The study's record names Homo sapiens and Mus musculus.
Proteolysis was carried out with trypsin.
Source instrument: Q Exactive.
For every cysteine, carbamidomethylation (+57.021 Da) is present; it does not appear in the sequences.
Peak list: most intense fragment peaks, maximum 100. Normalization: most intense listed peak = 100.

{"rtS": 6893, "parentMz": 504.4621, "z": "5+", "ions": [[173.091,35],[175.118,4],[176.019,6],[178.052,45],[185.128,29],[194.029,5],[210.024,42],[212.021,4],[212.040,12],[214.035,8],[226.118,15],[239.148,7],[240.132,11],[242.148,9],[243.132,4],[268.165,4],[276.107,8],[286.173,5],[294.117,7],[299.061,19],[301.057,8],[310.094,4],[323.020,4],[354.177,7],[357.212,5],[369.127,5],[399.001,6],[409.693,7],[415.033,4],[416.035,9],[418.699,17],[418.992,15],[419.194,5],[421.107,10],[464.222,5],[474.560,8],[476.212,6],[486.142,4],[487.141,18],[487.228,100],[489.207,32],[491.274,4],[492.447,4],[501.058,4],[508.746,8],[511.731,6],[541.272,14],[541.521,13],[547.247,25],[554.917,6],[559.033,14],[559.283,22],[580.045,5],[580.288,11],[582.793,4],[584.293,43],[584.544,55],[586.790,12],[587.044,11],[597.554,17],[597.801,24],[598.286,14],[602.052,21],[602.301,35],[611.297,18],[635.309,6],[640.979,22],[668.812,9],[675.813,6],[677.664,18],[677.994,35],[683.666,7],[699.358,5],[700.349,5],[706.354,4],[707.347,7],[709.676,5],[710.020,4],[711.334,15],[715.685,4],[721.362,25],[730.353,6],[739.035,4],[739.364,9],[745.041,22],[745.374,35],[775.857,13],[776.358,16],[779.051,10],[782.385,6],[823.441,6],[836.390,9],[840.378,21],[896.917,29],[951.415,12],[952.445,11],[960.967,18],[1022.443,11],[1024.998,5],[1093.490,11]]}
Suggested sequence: LATALQKLEEAEKAADESERGMK
Assignment confidence: 0.99
Competing matches: none close
PTMs: none; Formula: C105H180N30O39S; Mass error: -0.1 ppm; Cleavages seen: 17 of 22; Neutral mass: 2517.274 Da
Peak identities:
185.128 b2
268.165 b3-H2O
286.173 b3
354.177 y6²⁺
357.212 b4
409.693 y7-H2O²⁺
418.699 y7²⁺
474.560 y13³⁺
476.212 y8²⁺
491.274 y4
501.058 parent-NH3⁵⁺
511.731 y9²⁺
547.247 y10²⁺
598.286 y16³⁺
602.301 y5-H2O
611.297 y11²⁺
640.979 y17³⁺
675.813 y12²⁺
683.666 y18³⁺
707.347 y6
711.334 y13²⁺
721.362 y19³⁺
745.041 y20³⁺
745.374 y20³⁺ iso1
775.857 y14²⁺
776.358 y14²⁺ iso1
836.390 y7
840.378 y15²⁺
896.917 y16²⁺
951.415 y8
952.445 y17-NH3²⁺
960.967 y17²⁺
1024.998 y18²⁺
1093.490 y10